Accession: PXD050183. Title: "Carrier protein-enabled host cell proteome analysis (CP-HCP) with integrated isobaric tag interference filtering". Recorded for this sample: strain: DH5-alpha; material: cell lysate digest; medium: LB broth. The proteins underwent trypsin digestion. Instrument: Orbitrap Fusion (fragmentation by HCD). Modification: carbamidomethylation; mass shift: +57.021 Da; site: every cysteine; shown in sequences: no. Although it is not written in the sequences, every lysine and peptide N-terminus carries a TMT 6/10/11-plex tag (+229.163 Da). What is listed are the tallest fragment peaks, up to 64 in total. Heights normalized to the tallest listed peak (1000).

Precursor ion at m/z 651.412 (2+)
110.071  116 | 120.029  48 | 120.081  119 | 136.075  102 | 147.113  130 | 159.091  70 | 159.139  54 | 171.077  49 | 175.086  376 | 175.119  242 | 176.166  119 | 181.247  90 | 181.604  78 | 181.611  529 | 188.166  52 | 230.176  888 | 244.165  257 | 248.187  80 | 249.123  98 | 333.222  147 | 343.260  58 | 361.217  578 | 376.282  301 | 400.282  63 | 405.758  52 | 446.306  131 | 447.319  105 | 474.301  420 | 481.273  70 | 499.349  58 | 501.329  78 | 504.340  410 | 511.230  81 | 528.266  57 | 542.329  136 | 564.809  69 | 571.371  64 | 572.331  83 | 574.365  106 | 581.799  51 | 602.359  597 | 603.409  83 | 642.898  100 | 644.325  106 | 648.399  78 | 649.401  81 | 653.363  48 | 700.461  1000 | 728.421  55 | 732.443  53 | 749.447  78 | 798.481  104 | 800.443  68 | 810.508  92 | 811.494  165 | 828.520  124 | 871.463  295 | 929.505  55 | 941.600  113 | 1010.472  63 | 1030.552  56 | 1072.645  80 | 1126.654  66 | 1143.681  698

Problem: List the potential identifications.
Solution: MIQPVGAK [99%]

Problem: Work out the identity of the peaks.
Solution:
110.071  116 [unassigned] | 120.029  48 [unassigned] | 120.081  119 [unassigned] | 136.075  102 [unassigned] | 147.113  130 [unassigned] | 159.091  70 [unassigned] | 159.139  54 [unassigned] | 171.077  49 [unassigned] | 175.086  376 [unassigned] | 175.119  242 [unassigned] | 176.166  119 [unassigned] | 181.247  90 [unassigned] | 181.604  78 [unassigned] | 181.611  529 [unassigned] | 188.166  52 [unassigned] | 230.176  888 [unassigned] | 244.165  257 [unassigned] | 248.187  80 [unassigned] | 249.123  98 [unassigned] | 333.222  147 [a1] | 343.260  58 [unassigned] | 361.217  578 [b1] | 376.282  301 [y1] | 400.282  63 [unassigned] | 405.758  52 [unassigned] | 446.306  131 [a2] | 447.319  105 [y2] | 474.301  420 [b2] | 481.273  70 [unassigned] | 499.349  58 [unassigned] | 501.329  78 [unassigned] | 504.340  410 [y3] | 511.230  81 [unassigned] | 528.266  57 [unassigned] | 542.329  136 [unassigned] | 564.809  69 [unassigned] | 571.371  64 [unassigned] | 572.331  83 [unassigned] | 574.365  106 [a3] | 581.799  51 [unassigned] | 602.359  597 [b3] | 603.409  83 [y4] | 642.898  100 [p-NH3^2] | 644.325  106 [unassigned] | 648.399  78 [unassigned] | 649.401  81 [unassigned] | 653.363  48 [unassigned] | 700.461  1000 [y5] | 728.421  55 [unassigned] | 732.443  53 [unassigned] | 749.447  78 [unassigned] | 798.481  104 [b5] | 800.443  68 [unassigned] | 810.508  92 [unassigned] | 811.494  165 [y6-NH3] | 828.520  124 [y6] | 871.463  295 [unassigned] | 929.505  55 [unassigned] | 941.600  113 [y7] | 1010.472  63 [unassigned] | 1030.552  56 [unassigned] | 1072.645  80 [unassigned] | 1126.654  66 [unassigned] | 1143.681  698 [unassigned]

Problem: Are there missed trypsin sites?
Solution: None were missed.